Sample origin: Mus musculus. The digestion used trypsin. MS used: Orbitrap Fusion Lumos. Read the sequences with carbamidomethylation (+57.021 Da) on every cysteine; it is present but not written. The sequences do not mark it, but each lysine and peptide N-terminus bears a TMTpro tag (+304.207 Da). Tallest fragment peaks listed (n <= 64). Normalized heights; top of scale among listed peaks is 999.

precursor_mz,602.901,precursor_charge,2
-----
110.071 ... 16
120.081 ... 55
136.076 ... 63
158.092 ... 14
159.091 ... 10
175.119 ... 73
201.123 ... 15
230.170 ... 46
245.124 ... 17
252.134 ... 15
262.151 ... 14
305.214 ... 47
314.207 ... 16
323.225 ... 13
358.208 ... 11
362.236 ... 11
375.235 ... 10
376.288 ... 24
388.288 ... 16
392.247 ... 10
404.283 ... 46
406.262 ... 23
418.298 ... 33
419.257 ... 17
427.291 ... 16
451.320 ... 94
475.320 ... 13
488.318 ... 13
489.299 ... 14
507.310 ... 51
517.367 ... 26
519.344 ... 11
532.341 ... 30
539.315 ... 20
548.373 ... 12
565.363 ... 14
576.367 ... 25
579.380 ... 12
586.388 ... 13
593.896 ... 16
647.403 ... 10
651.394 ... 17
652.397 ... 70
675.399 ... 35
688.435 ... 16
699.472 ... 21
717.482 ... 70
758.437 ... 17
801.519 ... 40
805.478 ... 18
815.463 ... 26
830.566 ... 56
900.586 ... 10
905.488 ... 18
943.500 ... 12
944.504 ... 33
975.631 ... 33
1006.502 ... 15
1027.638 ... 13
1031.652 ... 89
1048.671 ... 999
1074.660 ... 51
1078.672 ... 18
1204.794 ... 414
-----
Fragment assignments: 175.119 = y1, 262.151 = y2, 375.235 = y3, 488.318 = y4, 688.435 = y6, 801.519 = y7, 404.283 = b1, 517.367 = b2, 717.482 = b4, 830.566 = b5, 158.092 = y1-NH3, 245.124 = y2-NH3, 358.208 = y3-NH3, 586.388 = b3-H2O, 699.472 = b4-H2O, 376.288 = a1, 593.896 = prec-H2O++, 1204.794 = prec, 305.214 = whole tag
Leading candidate: VLSILISR [99%]
PTMs: only the fixed ones; Elemental formula: C49[13C]7H102N12[15N]2O14; Theoretical neutral mass: 1203.7875 Da; Matched intensity: 30%; Backbone bonds with an ion: 6 of 7; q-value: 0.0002; Species: Mus musculus; Order not fixed by the main ion series: S3-I4